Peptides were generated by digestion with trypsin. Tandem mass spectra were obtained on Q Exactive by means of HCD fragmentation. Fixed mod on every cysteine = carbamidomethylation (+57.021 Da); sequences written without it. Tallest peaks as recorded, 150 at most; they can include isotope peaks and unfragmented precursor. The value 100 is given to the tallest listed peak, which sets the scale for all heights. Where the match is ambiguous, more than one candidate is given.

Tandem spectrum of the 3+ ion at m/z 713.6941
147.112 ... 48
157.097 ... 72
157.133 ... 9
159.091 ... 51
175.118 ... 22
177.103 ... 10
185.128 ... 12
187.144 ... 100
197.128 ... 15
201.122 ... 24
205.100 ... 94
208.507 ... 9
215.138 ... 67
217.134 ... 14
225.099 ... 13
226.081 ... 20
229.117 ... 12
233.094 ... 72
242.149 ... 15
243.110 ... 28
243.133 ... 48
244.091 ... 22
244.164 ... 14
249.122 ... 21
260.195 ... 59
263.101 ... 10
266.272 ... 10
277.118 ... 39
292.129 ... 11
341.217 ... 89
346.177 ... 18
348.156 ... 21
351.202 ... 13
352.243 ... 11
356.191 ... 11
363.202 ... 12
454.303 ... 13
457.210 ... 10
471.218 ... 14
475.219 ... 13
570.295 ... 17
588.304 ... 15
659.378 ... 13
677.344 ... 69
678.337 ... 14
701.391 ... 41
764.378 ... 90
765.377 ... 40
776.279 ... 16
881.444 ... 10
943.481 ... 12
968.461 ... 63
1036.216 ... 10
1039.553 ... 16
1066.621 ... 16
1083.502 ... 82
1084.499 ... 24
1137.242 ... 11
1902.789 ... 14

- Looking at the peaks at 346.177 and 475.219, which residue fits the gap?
  The gap amounts to 129.042; the matching residue is glutamate (E) at residue mass 129.043.

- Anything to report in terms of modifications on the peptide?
  No, none to report.

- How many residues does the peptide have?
  The peptide has 19 residues.

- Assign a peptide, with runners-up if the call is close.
  TMLELLNQLDGFSSSNEIK (99%)

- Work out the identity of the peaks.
  y1 at 147.112, internal-LD-28 at 201.122, a2 at 205.100, internal-LE-28 at 215.138, internal-NE-18 at 226.081, internal-LD at 229.117, b2 at 233.094, internal-QL at 242.149, internal-NQ at 243.110, internal-LE at 243.133, internal-NE at 244.091, y2 at 260.195, internal-GFS at 292.129, internal-LLN at 341.217, b3 at 346.177, internal-LNQ at 356.191, b4-18 at 457.210, internal-NQLD at 471.218, b4 at 475.219, b5-18 at 570.295, b5 at 588.304, y6 at 677.344, b6 at 701.391, y7 at 764.378, y7 iso1 at 765.377, b8 at 943.481, y9 at 968.461, b9-17 at 1039.553, y10 at 1083.502, y10 iso1 at 1084.499